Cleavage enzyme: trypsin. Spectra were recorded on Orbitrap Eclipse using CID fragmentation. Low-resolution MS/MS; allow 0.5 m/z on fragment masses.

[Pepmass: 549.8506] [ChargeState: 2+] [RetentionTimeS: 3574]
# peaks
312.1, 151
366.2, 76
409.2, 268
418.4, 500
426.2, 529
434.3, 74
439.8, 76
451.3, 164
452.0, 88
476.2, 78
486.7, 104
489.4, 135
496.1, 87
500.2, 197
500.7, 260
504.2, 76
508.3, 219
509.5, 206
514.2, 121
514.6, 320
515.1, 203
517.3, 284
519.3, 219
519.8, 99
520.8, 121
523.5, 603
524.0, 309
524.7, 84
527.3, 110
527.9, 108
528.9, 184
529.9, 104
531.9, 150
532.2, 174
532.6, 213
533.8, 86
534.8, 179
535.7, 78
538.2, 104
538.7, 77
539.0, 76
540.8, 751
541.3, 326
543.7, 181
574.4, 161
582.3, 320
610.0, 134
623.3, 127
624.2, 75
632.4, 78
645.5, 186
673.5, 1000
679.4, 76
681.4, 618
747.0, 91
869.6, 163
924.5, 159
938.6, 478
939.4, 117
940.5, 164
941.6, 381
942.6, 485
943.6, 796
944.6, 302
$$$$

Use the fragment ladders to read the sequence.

The precursor ion at m/z 549.8506 carries charge 2+, so its neutral mass is 1097.687 Da.

The y series is read from the C-terminus and starts from water plus a proton (19.018):
y 426.2: +407.2 = residues left unassigned
y 582.3: +156.1 = a gap consistent with R, or G + V
y 681.4: +99.1 = V
Delta (MH+ - last y): 417.3 = L/I with the terminal +304.21

b series, read from the N-terminus, beginning at a proton (1.007):
b1 418.4: +417.4 = L/I with the terminal +304.21
b2 517.3: +98.9 = V
b3 574.4: +57.1 = G
b4 673.5: +99.1 = V
b 924.5: +251.0 = a gap consistent with H + N
What is left from the last b ion to MH+ less water: 156.2 = R

These singly charged ions give only part of the sequence: [TMTpro]-LVGV<251.0>R. Each L may be isoleucine.

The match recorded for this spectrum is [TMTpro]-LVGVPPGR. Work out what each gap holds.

PPG accounts for the 251.0 gap (calc. 251.127).
The peptide's calculated mass is 1097.688 Da.

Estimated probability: 95%
Fragment annotation: 426.2 y4, 582.3 y6, 681.4 y7, 418.4 b1, 517.3 b2, 574.4 b3, 673.5 b4, 924.5 b7, 312.1 y3-NH3, 409.2 y4-NH3, 508.3 y5-NH3, 489.4 a2, 645.5 a4, 540.8 precursor-H2O 2+